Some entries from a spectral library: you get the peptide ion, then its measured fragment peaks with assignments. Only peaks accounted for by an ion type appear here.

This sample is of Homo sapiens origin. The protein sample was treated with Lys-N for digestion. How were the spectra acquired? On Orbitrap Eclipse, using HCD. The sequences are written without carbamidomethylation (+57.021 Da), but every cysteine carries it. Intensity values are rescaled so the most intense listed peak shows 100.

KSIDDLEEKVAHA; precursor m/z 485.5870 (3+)
227.113 91 y2
298.149 33 y3
318.676 51 y6-H2O²⁺
344.143 45 int(IDD)
397.218 58 y4
525.315 41 y5
542.248 58 b5-NH3
559.266 75 b5
563.773 70 y10²⁺
654.352 91 y6
663.831 100 y12²⁺
672.348 59 b6
783.401 81 y7
1126.530 75 y10
Confidence: 0.99